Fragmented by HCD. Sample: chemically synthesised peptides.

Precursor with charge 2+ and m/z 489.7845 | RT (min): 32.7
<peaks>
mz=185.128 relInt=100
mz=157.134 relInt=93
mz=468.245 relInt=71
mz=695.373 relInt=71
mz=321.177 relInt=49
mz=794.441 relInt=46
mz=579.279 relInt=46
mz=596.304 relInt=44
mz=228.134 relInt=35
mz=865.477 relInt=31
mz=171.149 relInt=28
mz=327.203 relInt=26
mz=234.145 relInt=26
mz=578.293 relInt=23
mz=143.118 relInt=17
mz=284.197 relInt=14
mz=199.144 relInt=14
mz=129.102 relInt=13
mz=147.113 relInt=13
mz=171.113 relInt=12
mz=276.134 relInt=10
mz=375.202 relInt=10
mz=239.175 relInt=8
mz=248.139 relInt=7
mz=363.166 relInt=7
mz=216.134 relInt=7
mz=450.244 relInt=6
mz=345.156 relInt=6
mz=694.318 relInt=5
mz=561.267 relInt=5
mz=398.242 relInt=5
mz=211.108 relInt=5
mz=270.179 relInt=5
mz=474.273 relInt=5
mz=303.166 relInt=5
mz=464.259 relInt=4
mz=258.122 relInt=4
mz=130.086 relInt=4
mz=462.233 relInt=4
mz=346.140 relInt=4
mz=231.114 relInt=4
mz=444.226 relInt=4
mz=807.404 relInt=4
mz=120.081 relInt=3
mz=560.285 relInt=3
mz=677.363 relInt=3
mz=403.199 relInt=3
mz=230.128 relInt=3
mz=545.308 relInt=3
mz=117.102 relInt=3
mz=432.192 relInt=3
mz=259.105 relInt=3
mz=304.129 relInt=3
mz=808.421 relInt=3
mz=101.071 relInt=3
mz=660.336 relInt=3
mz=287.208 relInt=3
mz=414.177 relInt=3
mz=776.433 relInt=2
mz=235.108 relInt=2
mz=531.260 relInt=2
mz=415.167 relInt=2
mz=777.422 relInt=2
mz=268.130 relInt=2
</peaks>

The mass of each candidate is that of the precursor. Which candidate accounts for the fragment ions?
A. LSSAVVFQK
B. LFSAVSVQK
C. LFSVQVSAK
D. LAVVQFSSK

The answer is LAVVQFSSK, option D. b and y ions matched to peaks: 2 for A, 2 for B, 2 for C and 10 for D.

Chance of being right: 99%
Fragment matches:
Imm-Q 101.071
Imm-F 120.081
y1-H2O 129.102
y1-NH3 130.086
internal-AV-CO 143.118
y1 147.113
a2 157.134
internal-AV 171.113
internal-VV-CO 171.149
b2 185.128
internal-VV 199.144
y2-H2O 216.134
internal-VQ 228.134
y2 234.145
internal-FS 235.108
internal-QF-CO 248.139
internal-AVV 270.179
internal-QF 276.134
b3 284.197
y3-H2O 303.166
y3 321.177
internal-VVQ 327.203
internal-QFS-H2O 345.156
internal-QFS 363.166
internal-VQF 375.202
internal-AVVQ 398.242
internal-VQFS 462.233
y4 468.245
internal-VVQF 474.273
y5-H2O 578.293
y5-NH3 579.279
y5 596.304
y6-H2O 677.363
y6 695.373
y7-H2O 776.433
y7 794.441
y8 865.477